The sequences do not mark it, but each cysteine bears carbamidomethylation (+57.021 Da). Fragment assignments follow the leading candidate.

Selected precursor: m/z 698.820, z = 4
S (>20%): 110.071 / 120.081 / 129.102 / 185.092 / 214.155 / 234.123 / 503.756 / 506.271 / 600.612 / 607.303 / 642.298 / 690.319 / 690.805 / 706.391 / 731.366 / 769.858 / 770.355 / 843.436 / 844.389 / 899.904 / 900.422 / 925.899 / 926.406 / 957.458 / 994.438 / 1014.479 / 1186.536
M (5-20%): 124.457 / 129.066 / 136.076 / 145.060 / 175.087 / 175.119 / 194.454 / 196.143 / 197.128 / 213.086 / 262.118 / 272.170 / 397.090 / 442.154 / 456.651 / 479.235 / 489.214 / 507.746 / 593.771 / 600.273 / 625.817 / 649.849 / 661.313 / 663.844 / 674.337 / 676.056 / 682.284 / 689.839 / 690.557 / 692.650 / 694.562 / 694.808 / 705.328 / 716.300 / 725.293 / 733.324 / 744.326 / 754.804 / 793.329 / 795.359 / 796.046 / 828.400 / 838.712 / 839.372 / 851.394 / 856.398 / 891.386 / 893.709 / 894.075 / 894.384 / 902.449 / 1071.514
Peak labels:
844.389,y20(3+)
120.081,immonium F
234.123,a2
899.904,y14(2+)
994.438,b8
706.391,y6
503.756,y8(2+)
600.612,y14(3+) 13C
770.355,y12(2+) 13C
506.271,y4
110.071,immonium H
769.858,y12(2+)
843.436,y7
262.118,b2
694.808,p-NH3(4+) 13C
694.562,p-NH3(4+)
175.119,y1
689.839,y11(2+)
600.273,y14(3+)
851.394,y13(2+)
136.076,immonium Y
725.293,b17(3+)
891.386,y14-NH3(2+)
795.359,y19(3+)
489.214,b8-NH3(2+)
272.170,y2
Best match: NFFERDGQPYCEKDYHSLFSPR
Confidence: 99%
Calculated monoisotopic mass: 2791.2449 Da; Matched intensity: 38%; Bond coverage: 13 of 21; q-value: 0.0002; Neutral mass: 2791.251 Da

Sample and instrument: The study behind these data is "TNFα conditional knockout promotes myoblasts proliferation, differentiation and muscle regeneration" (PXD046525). The sample derives from Mus musculus. Proteolysis was carried out with trypsin. MS2 spectra: HCD, acquired on Orbitrap Exploris 480.